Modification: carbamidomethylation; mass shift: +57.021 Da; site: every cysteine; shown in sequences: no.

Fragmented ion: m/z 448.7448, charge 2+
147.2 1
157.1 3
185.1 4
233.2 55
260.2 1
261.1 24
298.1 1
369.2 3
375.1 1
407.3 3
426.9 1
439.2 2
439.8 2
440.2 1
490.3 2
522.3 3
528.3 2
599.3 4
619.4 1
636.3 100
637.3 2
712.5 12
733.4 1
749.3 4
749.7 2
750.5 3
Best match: FINDFLK
Match probability: 0.99
Next best: none in contention
Modifications: none
Elemental formula: C44H65N9O11
Monoisotopic mass: 895.4804 Da
Precursor mass error: -5.9 ppm
Matched intensity: 82%
Cleavages seen: 6 of 6
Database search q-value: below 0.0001
Species: Prymnesium parvum
Precursor neutral mass: 895.475 Da
Assigned peaks: 147.2: y1; 260.2: y2; 407.3: y3; 522.3: y4; 636.3: y5; 749.3: y6; 261.1: b2; 490.3: b4; 233.2: a2; 439.8: prec-18^2+

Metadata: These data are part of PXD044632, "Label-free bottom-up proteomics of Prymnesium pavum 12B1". Species sampled: Prymnesium parvum. The sample: strain: 12B1; material: lyophilized cell pellet; extract: tryptic peptides (urea/SDS lysate). Cleavage enzyme: trypsin. Precursors were fragmented using CID; instrument: Orbitrap Fusion. Fragments were measured at unit resolution, so match them within 0.5 m/z.